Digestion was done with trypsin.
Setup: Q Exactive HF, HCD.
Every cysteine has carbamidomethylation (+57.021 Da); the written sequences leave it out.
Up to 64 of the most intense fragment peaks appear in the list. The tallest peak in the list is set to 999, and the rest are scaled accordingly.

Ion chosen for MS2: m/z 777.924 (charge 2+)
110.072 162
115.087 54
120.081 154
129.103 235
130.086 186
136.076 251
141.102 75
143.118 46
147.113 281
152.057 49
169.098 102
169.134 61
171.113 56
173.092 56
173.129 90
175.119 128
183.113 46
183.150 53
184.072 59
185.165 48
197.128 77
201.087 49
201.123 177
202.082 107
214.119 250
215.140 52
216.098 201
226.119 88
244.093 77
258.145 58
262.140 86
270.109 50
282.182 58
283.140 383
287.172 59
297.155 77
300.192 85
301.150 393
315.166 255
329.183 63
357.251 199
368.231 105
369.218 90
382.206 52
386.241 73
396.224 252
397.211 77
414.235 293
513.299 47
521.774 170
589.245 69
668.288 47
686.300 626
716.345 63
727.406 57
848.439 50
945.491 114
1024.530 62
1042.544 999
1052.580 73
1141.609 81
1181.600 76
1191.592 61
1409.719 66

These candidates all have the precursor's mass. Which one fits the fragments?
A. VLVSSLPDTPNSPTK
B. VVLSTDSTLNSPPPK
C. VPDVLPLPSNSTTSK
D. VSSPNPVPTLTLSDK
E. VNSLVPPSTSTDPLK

E. Looking at matched b and y ions, we get 1 for A, 1 for B, 2 for C, 2 for D and 11 for E.

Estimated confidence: 99%
Fragment ions:
y1-H2O	129.10
y1-NH3	130.09
y1	147.11
internal VP-CO	169.13
internal SL-CO	173.13
internal SL-H2O	183.11
internal NS-H2O	184.07
internal VP	197.13
internal SL	201.12
internal NS	202.08
b2	214.12
internal SLV-H2O	282.18
b3-H2O	283.14
internal NSL-H2O	297.16
internal SLV	300.19
b3	301.15
internal NSL	315.17
y3	357.25
a4	386.24
b4-H2O	396.22
b4-NH3	397.21
b4	414.24
b5	513.30
y10++	521.77
internal PSTSTD	589.25
y8	848.44
y9	945.49
y10-H2O	1024.53
y10	1042.54
y11	1141.61